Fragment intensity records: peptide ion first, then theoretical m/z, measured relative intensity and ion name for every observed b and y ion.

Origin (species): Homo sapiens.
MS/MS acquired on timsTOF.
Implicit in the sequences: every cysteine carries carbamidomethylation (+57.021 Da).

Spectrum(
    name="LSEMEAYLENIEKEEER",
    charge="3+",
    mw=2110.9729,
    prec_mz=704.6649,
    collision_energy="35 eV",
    masses=[330.166, 644.823, 661.286, 690.342, 726.354, 819.384, 826.394, 891.914, 999.952, 1046.511, 1175.554],
    heights=[29, 100, 36, 20, 60, 38, 43, 18, 50, 45, 41],
    annotation=["b3", "y10^2", "b6", "y5", "y11^2", "y6", "y13^2", "y14^2", "y16^2", "y8", "y9"]
)

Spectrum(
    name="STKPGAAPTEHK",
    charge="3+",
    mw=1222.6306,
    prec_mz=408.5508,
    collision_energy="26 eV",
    masses=[284.172, 377.198, 471.256, 514.262, 518.283, 542.293, 611.315, 682.352, 753.389, 810.410, 907.463],
    heights=[60, 45, 45, 100, 62, 95, 38, 23, 28, 43, 31],
    annotation=["y2", "y7^2", "b5", "y4", "y10^2", "b6", "y5", "y6", "y7", "y8", "y9"]
)

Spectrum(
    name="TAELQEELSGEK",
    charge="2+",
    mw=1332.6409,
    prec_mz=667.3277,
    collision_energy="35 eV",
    masses=[302.135, 333.177, 415.219, 420.209, 533.293, 543.277, 662.336, 672.320, 791.378, 919.437, 1032.521, 1161.563, 1232.600],
    heights=[58, 51, 29, 67, 73, 60, 8, 66, 80, 100, 31, 52, 33],
    annotation=["b3", "y3", "b4", "y4", "y5", "b5", "y6", "b6", "y7", "y8", "y9", "y10", "y11"]
)

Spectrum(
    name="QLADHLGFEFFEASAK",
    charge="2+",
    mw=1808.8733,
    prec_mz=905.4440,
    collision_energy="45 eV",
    masses=[218.150, 305.182, 376.219, 428.214, 505.262, 565.273, 678.357, 735.378, 799.398, 882.447, 1132.531, 1382.674],
    heights=[23, 65, 9, 58, 79, 100, 52, 28, 41, 24, 48, 9],
    annotation=["y2", "y3", "y4", "b4", "y5", "b5", "b6", "b7", "y7", "b8", "y10", "y12"]
)

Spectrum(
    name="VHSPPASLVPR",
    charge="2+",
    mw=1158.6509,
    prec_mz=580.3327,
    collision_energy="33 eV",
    masses=[237.135, 272.172, 324.167, 518.272, 571.356, 642.393, 739.446, 836.499, 888.494, 923.531],
    heights=[32, 54, 66, 11, 56, 28, 28, 100, 13, 49],
    annotation=["b2", "y2", "b3", "b5", "y5", "y6", "y7", "y8", "b9", "y9"]
)

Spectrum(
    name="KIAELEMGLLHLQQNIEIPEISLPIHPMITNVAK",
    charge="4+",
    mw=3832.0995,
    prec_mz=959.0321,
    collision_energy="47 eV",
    masses=[313.223, 317.218, 431.261, 437.247, 555.350, 610.845, 618.344, 738.916, 776.433, 815.433, 873.486, 981.030, 985.539, 1001.556, 1010.545, 1037.572, 1098.623, 1220.682],
    heights=[59, 20, 59, 67, 49, 69, 100, 48, 17, 32, 40, 20, 22, 61, 22, 50, 41, 58],
    annotation=["b3", "y3", "y4", "y8^2", "b5", "y11^2", "b11^2", "b13^2", "y7", "b7", "y8", "b17^2", "b9", "y18^2", "y9", "b18^2", "b10", "y11"]
)

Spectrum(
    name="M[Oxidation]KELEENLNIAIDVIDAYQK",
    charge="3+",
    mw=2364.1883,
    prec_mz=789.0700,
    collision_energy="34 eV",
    masses=[276.138, 418.729, 438.235, 445.700, 502.242, 509.272, 559.263, 568.303, 615.805, 624.299, 624.845, 647.307, 651.324, 707.866, 737.383, 765.379, 814.914, 836.451, 890.392, 951.478, 1003.477, 1064.562, 1117.519, 1135.599, 1230.604, 1248.683, 1301.641],
    heights=[44, 22, 27, 54, 52, 22, 48, 30, 100, 31, 51, 30, 24, 52, 15, 50, 40, 30, 14, 30, 31, 20, 10, 24, 22, 17, 22],
    annotation=["b2", "y7^2", "y3", "b7^2", "b8^2", "y4", "b9^2", "y10^2", "b10^2", "y5", "y11^2", "b5", "b11^2", "b12^2", "y6", "b13^2", "b14^2", "y7", "b7", "y8", "b8", "y9", "b9", "y10", "b10", "y11", "b11"]
)

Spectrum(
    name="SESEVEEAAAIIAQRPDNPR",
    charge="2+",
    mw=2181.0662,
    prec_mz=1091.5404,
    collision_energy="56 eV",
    masses=[272.172, 386.215, 433.157, 532.225, 598.294, 661.268, 754.395, 861.347],
    heights=[49, 100, 54, 67, 56, 24, 48, 68],
    annotation=["y2", "y3", "b4", "b5", "y5", "b6", "y6", "b8"]
)

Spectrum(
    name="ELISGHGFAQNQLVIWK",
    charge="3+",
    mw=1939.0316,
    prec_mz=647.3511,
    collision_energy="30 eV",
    masses=[333.192, 356.218, 446.276, 545.345, 641.812, 658.429, 694.352, 749.402, 786.487, 792.918, 849.460, 906.002, 912.457, 1028.589, 1040.516, 1154.559],
    heights=[29, 13, 21, 12, 75, 19, 18, 29, 21, 100, 19, 35, 23, 23, 16, 15],
    annotation=["y2", "b3", "y3", "y4", "b12^2", "y5", "b7", "y13^2", "y6", "y14^2", "y15^2", "y16^2", "b9", "y8", "b10", "b11"]
)

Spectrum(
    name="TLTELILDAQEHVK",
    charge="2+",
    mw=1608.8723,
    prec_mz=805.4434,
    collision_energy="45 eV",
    masses=[215.139, 246.181, 316.187, 383.240, 445.229, 512.283, 558.313, 640.341, 671.397, 711.378, 784.482, 826.405, 939.489, 1052.573, 1165.658, 1294.700, 1395.748],
    heights=[22, 14, 35, 37, 64, 21, 59, 20, 55, 66, 20, 82, 100, 68, 22, 24, 13],
    annotation=["b2", "y2", "b3", "y3", "b4", "y4", "b5", "y5", "b6", "y6", "b7", "y7", "y8", "y9", "y10", "y11", "y12"]
)